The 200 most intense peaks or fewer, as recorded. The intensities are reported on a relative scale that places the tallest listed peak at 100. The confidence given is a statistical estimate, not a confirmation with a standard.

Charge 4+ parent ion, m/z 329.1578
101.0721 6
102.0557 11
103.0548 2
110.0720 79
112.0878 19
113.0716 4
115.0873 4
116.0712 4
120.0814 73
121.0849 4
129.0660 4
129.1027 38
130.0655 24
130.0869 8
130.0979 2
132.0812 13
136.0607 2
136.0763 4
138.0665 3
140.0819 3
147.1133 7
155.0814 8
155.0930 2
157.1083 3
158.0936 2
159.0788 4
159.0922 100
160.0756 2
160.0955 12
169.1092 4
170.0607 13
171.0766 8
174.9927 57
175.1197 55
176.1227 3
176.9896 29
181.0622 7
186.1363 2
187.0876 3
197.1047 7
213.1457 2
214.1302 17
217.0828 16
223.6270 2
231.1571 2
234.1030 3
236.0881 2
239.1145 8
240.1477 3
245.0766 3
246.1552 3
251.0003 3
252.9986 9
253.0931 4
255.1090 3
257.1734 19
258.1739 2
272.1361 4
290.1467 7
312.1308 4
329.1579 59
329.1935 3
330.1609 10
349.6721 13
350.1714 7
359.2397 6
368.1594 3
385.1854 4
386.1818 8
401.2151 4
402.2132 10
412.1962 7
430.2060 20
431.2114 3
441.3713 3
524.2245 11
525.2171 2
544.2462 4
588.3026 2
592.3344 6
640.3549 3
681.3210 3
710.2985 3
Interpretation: RGDTWHDRDR
Confidence in the match: 99%
Chemical formula: C53H80N22O18
Error: +0.0 ppm
Matched intensity: 48%
Cleavages seen: 6 of 9
Protein: Nuclear RNA export factor 1 (NXF1, Q9UBU9)
Residues: 82-91
Protein's organism: Homo sapiens
Annotated peaks: 110.0720 [immonium H], 112.0878 [immonium R-NH3], 157.1083 [y1-H2O], 158.0936 [y1-NH3], 159.0922 [immonium W], 160.0955 [immonium W isotope], 175.1197 [y1], 176.1227 [y1 isotope], 186.1363 [a2], 197.1047 [b2-NH3], 214.1302 [b2], 223.6270 [y3++], 272.1361 [y2-H2O], 290.1467 [y2], 312.1308 [b3-NH3], 329.1579 [precursor++++], 349.6721 [y5++], 350.1714 [y5++ isotope], 402.2132 [a4], 412.1962 [b4-H2O], 430.2060 [b4], 431.2114 [b4 isotope], 524.2245 [int. HDRD], 544.2462 [y4-NH3]

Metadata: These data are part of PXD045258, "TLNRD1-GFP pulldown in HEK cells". Sample from Homo sapiens. Conditions of this sample: strain: HEK293T; material: cell lysate; genotype: transient expression of GFP-TLNRD1; treatment: GFP-TLNRD1 bait; medium: DMEM with 10% fetal bovine serum; extract: GFP-Trap pulldown. Digestion was done with trypsin. MS instrument: Orbitrap Fusion Lumos | fragmentation: HCD.